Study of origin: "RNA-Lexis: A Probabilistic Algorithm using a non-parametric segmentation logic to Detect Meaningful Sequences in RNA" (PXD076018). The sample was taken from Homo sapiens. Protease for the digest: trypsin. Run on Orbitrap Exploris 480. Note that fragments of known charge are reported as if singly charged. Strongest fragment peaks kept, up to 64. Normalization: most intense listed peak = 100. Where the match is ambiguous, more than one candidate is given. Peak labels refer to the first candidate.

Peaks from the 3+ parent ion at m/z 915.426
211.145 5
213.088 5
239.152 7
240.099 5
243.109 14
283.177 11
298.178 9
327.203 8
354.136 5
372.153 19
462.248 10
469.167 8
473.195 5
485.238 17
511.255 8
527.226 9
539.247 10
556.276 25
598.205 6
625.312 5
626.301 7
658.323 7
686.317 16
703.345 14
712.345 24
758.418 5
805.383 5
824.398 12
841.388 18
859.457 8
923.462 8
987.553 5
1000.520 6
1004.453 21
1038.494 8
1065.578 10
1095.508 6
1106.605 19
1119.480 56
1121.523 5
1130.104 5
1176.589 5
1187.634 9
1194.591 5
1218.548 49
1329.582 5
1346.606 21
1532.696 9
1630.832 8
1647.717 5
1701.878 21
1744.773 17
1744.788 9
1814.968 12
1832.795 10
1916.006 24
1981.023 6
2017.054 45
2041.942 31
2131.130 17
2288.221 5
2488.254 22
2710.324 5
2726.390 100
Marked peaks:
462.248 y3 +TWR
625.312 y4 +Y
712.345 y5 +S
841.388 y6 +E
1004.453 y7 +Y
1119.480 y8 +D
1218.548 y9 +V
1346.606 y10 +Q
1532.696 y11 +W
1647.717 y12 +D
1744.773 y13 +P
2041.942 y16 +PLS
243.109 b2 +(+57.02)-GQ
372.153 b3 +E
485.238 b4 +L
556.276 b5 +A
703.345 b6 +F
1000.520 b9 +PLS
1329.582 y10-NH3
1121.523 y18-H2O(2+)
539.247 b5-NH3
686.317 b6-NH3
1194.591 b11-H2O
211.145 int(PL)
213.088 int(PD)
298.178 int(PLS)
527.226 int(PDWQ)
Possible sequences:
1. (+57.02)-GQELAFPLSPDWQVDYESYTWR [moderate, 70%]
2. other [very low, 30%]